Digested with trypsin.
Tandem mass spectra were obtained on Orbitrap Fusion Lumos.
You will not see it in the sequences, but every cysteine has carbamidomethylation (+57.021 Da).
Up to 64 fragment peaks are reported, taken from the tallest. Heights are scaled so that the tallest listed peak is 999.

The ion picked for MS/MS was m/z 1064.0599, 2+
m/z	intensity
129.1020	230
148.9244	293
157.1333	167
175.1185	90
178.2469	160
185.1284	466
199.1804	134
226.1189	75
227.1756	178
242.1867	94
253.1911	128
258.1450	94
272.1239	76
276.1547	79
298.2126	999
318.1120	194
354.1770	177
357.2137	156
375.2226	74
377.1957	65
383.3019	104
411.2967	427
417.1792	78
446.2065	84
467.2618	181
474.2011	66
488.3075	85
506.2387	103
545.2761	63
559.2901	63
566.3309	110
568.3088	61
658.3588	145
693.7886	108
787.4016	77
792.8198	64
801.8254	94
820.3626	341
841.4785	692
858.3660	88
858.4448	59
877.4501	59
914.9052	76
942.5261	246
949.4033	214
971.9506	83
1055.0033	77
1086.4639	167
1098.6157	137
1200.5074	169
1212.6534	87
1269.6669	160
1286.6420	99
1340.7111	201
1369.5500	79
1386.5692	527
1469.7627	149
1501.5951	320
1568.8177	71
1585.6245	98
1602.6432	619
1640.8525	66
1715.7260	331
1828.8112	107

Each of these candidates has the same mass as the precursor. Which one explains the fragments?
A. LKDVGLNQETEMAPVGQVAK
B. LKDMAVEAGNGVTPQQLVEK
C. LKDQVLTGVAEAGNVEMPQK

Choice B, LKDMAVEAGNGVTPQQLVEK. Matched fragment ions of the b and y series: 2 for A, 18 for B and 2 for C.

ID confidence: 99%
Marked peaks:
129.1020: y1-H2O
242.1867: b2
258.1450: y2-H2O
276.1547: y2
318.1120: DMA internal
354.1770: PQQ internal
357.2137: b3
375.2226: y3
417.1792: DMAV internal
446.2065: KDMA internal
467.2618: PQQL internal
488.3075: y4
559.2901: b5
566.3309: PQQLV internal
658.3588: b6
787.4016: b7
841.4785: y7
858.4448: b8
877.4501: y17-NH3++
942.5261: y8
1098.6157: y10
1212.6534: y11
1269.6669: y12
1286.6420: b13
1340.7111: y13
1469.7627: y14
1568.8177: y15
Further peaks fit a co-eluting peptide: AIIIITDGENHEGGAEEMAR, 2+, precursor 1063.51. Ions: y1 175.1185, b2 185.1284, b3 298.2126, y3 377.1957, b4 411.2967, y4 506.2387, y8 820.3626, y9 949.4033, y10 1086.4639, y11 1200.5074, y13 1386.5692, y14 1501.5951, y15 1602.6432, y16 1715.7260, y17 1828.8112